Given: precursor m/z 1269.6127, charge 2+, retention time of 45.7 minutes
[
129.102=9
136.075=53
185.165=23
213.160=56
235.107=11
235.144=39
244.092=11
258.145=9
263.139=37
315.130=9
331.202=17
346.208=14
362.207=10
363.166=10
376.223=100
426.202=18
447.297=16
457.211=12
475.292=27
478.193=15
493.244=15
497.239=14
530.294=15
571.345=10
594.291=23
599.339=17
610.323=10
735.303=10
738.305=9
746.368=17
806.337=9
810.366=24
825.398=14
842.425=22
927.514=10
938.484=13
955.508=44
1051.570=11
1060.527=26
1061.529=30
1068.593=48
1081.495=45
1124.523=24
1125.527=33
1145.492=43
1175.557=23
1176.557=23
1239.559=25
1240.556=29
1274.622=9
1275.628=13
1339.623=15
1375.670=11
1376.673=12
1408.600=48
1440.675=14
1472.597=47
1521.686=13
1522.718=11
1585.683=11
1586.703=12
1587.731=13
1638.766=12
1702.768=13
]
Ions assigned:
y3+ +AQK: 346.21
y4+ +M[Oxidation]: 493.24
y5+ +T: 594.29
y7+ +SE: 810.37
y11+: 1124.52
y12+ +N[Deamidated]: 1239.56
b2+ +LV: 213.16
b3+ +Y: 376.22
b4+ +V: 475.29
y1-H2O+: 129.10
y2-NH3+: 258.15
y5-CH4SO+: 530.29
y7-CH4SO+: 746.37
y11-CH4SO+: 1060.53
y12-CH4SO+: 1175.56
y13-CH4SO+: 1274.62
y14-CH4SO+: 1375.67
a2+: 185.17
a4+: 447.30
internal-AQD: 315.13
internal-VYV: 362.21
internal-YAQ: 363.17
internal-YVY: 426.20
internal-YAQD: 478.19
internal-YVYA: 497.24
imm Y: 136.08
y11-CH4SO+ 13C: 1061.53
y11+ 13C: 1125.53
y12-CH4SO+ 13C: 1176.56
y12+ 13C: 1240.56
y13-CH4SO+ 13C: 1275.63
y14-CH4SO+ 13C: 1376.67
Ranking: {"LVYVYAQDFTVN[Deamidated]GGSLSETM[Oxidation]AQK": "fairly high, 85%"}
Modifications: deamidation on N12 and oxidation on M20
Monoisotopic mass: 2537.1996 Da
Precursor error: +4.4 ppm
Explained intensity: 53%
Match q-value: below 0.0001
Precursor neutral mass: 2537.211 Da

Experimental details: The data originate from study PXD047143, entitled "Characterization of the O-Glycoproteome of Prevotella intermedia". The sample derives from Prevotella intermedia ATCC 25611 = DSM 20706. Sample conditions: strain: ATCC 25611. The proteins underwent trypsin digestion. Instrument used: Orbitrap Fusion Lumos. Fragmentation used: HCD.